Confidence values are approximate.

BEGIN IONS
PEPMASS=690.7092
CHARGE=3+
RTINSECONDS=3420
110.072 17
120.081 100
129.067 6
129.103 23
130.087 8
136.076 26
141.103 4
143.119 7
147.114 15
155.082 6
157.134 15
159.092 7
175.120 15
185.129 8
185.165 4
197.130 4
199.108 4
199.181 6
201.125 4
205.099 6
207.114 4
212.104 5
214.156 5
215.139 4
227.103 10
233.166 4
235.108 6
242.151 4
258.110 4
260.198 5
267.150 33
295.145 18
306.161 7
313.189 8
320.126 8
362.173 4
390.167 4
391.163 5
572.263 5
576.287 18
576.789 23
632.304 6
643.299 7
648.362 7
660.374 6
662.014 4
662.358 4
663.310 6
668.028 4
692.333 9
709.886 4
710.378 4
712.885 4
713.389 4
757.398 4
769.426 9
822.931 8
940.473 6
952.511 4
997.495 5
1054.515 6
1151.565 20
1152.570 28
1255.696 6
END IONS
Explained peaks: 129.103: y1-18; 130.087: y1-17; 136.076: immonium Y; 147.114: y1; 157.134: a2; 185.129: b2; 260.198: y2; 313.189: b3; 709.886: y12(2+); 822.931: y14(2+); 1255.696: y11
What it could be:
  ALQLPEYPNKEELDAVLK (prob. 90%)
Mods: none; Molecular formula: C94H152N22O30; Calculated monoisotopic mass: 2069.1045 Da; Precursor error: +0.6 ppm; Intensity explained: 20%; Bond coverage: 7 of 17; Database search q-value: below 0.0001; Precursor neutral mass: 2069.106 Da

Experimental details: Cleaved with trypsin. Fragmentation by HCD.